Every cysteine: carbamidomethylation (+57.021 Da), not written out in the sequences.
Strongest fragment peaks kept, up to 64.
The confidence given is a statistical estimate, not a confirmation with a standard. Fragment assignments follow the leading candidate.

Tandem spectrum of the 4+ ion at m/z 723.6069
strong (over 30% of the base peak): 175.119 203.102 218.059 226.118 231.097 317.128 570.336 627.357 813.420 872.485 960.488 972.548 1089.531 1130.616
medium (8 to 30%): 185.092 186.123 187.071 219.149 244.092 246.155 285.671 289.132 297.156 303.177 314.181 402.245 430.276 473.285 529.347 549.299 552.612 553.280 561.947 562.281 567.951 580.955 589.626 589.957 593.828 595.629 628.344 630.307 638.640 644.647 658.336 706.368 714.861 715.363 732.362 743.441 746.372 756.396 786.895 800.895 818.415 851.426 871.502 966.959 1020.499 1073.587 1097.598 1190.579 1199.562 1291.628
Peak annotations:
* 175.119 = y1 +R
* 303.177 = y2 +Q
* 402.245 = y3 +V
* 473.285 = y4 +A
* 570.336 = y5 +P
* 285.671 = y5++
* 627.357 = y6 +G
* 314.181 = y6++
* 756.396 = y7 +E
* 813.420 = y8 +G
* 960.488 = y9 +F
* 1089.531 = y10 +E
* 1190.579 = y11 +T
* 1291.628 = y12 +T
* 231.097 = b2 +TE
* 658.336 = b6
* 553.280 = b9++ +YQR
* 732.362 = b13++
* 800.895 = b14++ +H
* 851.426 = b15++ +T
* 567.951 = b15+++
* 644.647 = b17+++ +TE
* 203.102 = a2
* 186.123 = internal-GK
* 187.071 = internal-EG
* 226.118 = internal-GPA
* 244.092 = internal-GEG
First choice: TEEGKIYQRPFGGHTTEFGEGPAVQR (0.99)
Modifications: none; Theoretical neutral mass: 2890.3998 Da; Error: -0.5 ppm; Matched intensity: 52%; Cleavages seen: 16 of 25; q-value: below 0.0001; Taxon: Ruegeria pomeroyi; Observed mass: 2890.398 Da; Order not shown by the fragments: T1-E2, E3-I6, Y7-R9, P10-G13

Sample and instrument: The study's record names Alteromonas macleodii and Ruegeria pomeroyi DSS-3. Experimental condition: strain: DSS-3; material: cells; medium: glucose + acetate. Enzyme: trypsin. The experiment used Orbitrap Fusion as its mass spectrometer.